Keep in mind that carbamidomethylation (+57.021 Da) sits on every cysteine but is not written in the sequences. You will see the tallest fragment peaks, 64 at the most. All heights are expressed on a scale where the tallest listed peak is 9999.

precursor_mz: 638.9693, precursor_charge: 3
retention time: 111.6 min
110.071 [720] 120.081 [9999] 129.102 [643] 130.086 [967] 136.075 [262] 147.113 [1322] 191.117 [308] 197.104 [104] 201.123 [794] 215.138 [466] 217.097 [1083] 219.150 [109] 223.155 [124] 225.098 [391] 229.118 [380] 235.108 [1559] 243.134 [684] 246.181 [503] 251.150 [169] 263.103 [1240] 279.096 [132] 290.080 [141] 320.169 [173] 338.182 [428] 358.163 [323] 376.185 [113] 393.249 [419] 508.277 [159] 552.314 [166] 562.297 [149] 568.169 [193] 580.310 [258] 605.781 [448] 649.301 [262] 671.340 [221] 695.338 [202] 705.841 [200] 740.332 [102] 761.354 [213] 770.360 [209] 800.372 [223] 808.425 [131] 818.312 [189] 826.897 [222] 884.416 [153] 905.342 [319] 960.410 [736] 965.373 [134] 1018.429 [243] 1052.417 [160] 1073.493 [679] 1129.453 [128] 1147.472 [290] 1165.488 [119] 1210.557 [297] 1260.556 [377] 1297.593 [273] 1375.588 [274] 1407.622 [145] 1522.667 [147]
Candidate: FDLELSHLCEYDFVK [high]
Monoisotopic mass: 1913.8870 Da
Mass error: -0.5 ppm
Source protein: Mannan-binding lectin serine protease 2 (MASP2, O00187)
Protein positions: 64-78
Protein's organism: Homo sapiens
Specificity: one end was not made by the enzyme
Order not shown by the fragments: C9-E10
Fragment annotation: 110.071 [immonium H] | 120.081 [immonium F] | 129.102 [y1-H2O] | 130.086 [y1-NH3] | 136.075 [immonium Y] | 147.113 [y1] | 197.104 [internal SH-CO] | 201.123 [internal LS] | 215.138 [internal LE-CO] | 223.155 [internal HL-CO] | 225.098 [internal SH] | 229.118 [internal DL] | 235.108 [a2] | 243.134 [internal LE] | 246.181 [y2] | 251.150 [internal HL] | 263.103 [b2] | 279.096 [internal YD] | 290.080 [internal CE] | 320.169 [internal LSH-H2O] | 338.182 [internal LSH] | 358.163 [internal DLE] | 376.185 [b3] | 393.249 [y3] | 508.277 [y4] | 568.169 [internal CEYD] | 605.781 [y9²⁺] | 649.301 [y10²⁺] | 671.340 [y5] | 705.841 [y11²⁺] | 761.354 [y12-H2O²⁺] | 770.360 [y12²⁺] | 826.897 [y13²⁺] | 884.416 [y14²⁺] | 960.410 [y7] | 1073.493 [y8] | 1210.557 [y9] | 1297.593 [y10] | 1407.622 [b11]

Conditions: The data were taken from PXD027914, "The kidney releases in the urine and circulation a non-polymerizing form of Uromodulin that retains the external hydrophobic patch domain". Biological source: Homo sapiens. Conditions of this sample: material: urine; method: Orbitrap Exploris 480, FAIMS 3 compensation voltages, 180 min gradient. The protease here was trypsin. The data were collected using HCD fragmentation.